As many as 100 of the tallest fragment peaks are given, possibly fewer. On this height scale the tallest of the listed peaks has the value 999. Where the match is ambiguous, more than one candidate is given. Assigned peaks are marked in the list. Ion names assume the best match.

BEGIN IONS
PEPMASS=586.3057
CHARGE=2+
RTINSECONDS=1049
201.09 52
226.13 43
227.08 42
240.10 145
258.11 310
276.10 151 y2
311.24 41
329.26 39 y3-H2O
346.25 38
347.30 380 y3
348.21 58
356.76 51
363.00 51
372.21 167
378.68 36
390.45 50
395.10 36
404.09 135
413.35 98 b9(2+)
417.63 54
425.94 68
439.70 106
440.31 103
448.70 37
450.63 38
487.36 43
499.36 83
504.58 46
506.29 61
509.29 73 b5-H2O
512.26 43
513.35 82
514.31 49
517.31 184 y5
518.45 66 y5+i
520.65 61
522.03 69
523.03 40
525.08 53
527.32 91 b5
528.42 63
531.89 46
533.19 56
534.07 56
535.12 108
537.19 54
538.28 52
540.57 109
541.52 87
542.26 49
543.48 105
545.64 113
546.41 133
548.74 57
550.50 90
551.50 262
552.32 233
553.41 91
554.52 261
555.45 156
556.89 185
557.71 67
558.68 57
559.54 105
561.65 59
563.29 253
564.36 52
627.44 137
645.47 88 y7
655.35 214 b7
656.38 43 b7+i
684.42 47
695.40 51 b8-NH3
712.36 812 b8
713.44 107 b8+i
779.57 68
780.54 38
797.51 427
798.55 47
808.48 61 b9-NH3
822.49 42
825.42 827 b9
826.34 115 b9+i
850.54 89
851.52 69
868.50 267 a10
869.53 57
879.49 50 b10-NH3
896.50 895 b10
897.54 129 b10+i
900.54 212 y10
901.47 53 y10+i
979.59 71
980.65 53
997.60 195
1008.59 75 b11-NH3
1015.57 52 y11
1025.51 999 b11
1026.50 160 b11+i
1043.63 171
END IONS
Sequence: RS(fo)PGTGAGLAEK (confidence 0.80); or (fo)-RSPGTGAGLAEK (confidence 0.05)
These differ only in where the modification sits.
Protein: Gap junction beta-1 protein (Gjb1, P28230)
Neutral mass: 1170.597 Da

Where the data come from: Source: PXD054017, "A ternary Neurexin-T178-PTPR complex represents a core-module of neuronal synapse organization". The study covers Mus musculus and Rattus norvegicus. Brain or neuron membrane fractions solubilized in CL-91, affinity-purified, run briefly on SDS-PAGE, lanes cut in two sections, in-gel trypsin digest; nanoLC C18, acetic acid/acetonitrile gradient, Orbitrap Elite (CID top10) or Q Exactive HF-X (HCD top25), positive mode. The sample: material: brain membrane fraction; treatment: affinity purification with anti-NRX1-3; method: Orbitrap Elite, CID top10. Enzyme used for proteolysis: trypsin. These are CID spectra. Low-resolution MS/MS; allow 0.5 m/z on fragment masses.